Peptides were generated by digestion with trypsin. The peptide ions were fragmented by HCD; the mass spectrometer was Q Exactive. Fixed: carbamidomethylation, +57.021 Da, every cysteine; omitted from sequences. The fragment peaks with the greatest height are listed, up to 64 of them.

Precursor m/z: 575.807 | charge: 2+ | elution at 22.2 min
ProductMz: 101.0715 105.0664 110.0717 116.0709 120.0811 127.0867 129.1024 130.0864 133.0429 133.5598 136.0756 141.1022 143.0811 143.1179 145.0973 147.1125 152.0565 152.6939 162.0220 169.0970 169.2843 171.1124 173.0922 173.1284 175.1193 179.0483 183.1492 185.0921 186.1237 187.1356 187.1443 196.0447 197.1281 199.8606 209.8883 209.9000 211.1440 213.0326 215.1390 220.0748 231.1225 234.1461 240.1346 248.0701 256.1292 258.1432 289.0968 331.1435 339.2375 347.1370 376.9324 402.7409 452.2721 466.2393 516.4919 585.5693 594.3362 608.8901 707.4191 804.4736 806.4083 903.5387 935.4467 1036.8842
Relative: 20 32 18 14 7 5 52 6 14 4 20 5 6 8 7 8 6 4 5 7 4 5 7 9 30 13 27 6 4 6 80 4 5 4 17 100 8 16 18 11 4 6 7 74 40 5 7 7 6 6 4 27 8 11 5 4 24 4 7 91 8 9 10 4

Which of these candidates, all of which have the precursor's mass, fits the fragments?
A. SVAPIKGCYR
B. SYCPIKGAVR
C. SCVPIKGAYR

C, peptide SCVPIKGAYR.

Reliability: 99%
Peak assignments:
804.4736  y7
248.0701  b2
175.1193  y1
402.7409  y7 2+
594.3362  y5
136.0756  immonium Y
133.0429  immonium C(cam)
220.0748  a2
466.2393  y4
903.5387  y8
452.2721  y8 2+
707.4191  y6
347.1370  b3
339.2375  int PIK